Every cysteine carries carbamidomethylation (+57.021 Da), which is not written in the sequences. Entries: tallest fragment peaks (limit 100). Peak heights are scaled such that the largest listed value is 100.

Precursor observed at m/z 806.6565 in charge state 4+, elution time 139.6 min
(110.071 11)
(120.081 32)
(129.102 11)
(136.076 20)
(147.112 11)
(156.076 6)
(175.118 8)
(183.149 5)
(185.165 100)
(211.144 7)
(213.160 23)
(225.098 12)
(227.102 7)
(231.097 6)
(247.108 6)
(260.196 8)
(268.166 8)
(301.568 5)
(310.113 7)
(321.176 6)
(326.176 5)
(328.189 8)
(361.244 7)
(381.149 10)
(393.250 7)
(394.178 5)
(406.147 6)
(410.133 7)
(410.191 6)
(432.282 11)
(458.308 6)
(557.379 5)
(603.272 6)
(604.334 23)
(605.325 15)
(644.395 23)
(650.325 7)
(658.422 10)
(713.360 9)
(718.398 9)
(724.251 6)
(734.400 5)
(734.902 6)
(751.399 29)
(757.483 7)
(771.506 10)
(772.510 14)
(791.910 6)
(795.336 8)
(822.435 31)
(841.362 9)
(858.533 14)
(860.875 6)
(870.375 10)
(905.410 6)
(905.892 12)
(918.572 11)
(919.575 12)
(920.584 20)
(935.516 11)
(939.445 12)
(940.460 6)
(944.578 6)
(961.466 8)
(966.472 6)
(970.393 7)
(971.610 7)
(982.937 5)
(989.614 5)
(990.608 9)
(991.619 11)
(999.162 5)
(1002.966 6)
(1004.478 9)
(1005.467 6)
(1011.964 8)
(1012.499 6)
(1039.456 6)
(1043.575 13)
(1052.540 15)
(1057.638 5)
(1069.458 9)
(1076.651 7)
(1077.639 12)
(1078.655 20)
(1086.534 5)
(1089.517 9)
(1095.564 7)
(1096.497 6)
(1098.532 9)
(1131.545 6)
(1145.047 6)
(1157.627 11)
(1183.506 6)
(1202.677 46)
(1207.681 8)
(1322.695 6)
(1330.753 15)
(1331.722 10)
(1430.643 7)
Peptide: VIDSGPNDHVFVN(+0.98)FVDHGAPGIIAFGDATLK 80%; VIDSGPN(+0.98)DHVFVNFVDHGAPGIIAFGDATLK 10%
These differ only in where the modification sits.
Source protein: Hemoglobinase (DPMN_087497, A0A9D4QWF3)
Matched peaks (best match):
ion	m/z
a2+	185.165
y12+	1202.677
imm. F	120.081
y8+	822.435
y7+	751.399
y6+	604.334
b2+	213.160
imm. H	110.071
y4+	432.282
y9+	935.516
y1-H2O+	129.102
y1+	147.112
DHGA internal	381.149
y29+++	1004.478
PGI internal	268.166
b3+	328.189
y2+	260.196
DHG internal	310.113
y21++	1095.564
y3+	361.244
b22++	1145.047
b19-NH3++	1002.966
y16++	791.910
y15++ 13C	734.902
y15++	734.400

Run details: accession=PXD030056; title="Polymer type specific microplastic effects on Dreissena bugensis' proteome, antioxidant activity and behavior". Organism: Dreissena rostriformis bugensis. Sample conditions: material: digestive gland. The protease here was trypsin. Which instrument? Q Exactive HF-X.